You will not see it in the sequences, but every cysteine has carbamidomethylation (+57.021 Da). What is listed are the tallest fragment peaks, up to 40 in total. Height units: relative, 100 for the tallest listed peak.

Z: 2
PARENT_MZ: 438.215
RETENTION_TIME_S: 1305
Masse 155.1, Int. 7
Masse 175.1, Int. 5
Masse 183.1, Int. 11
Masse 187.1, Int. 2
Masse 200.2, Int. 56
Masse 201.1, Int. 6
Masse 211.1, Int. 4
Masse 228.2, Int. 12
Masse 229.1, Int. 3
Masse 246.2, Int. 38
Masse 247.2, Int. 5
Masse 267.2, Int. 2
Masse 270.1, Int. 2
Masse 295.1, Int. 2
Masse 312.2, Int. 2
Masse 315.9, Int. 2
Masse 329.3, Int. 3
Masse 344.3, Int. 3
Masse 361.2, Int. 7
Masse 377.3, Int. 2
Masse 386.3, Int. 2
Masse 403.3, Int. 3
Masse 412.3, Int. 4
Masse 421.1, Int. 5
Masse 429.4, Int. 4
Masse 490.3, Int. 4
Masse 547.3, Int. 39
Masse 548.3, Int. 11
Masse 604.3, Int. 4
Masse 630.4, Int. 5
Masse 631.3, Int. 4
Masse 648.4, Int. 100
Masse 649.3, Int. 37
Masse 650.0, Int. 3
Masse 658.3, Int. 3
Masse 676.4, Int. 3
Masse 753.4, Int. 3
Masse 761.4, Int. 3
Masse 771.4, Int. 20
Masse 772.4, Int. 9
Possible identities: {"NLTGEDAR": "very high, 99%"}
Modified residues: none
Calculated mass: 874.4145 Da
Order not fixed by the main ion series: none
Fragment assignments:
175.1	y1+
246.2	y2+
361.2	y3+
490.3	y4+
547.3	y5+
648.4	y6+
761.4	y7+
228.2	b2+
329.3	b3+
386.3	b4+
211.1	b2-NH3+
312.2	b3-NH3+
200.2	a2+
429.4	prec-H2O++
548.3	y5+ isotope
649.3	y6+ isotope

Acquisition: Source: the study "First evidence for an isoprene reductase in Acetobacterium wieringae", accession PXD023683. Sample conditions: organism: enrichment culture (Acetobacterium wieringae and Comamonas sp.); material: cells; medium: H2/bicarbonate minimal medium; treatment: isoprene; time: 10 days. The peptides come from proteins digested with trypsin. Acquisition: HCD on Orbitrap Fusion Lumos. Fragments were measured at unit resolution, so match them within 0.5 m/z.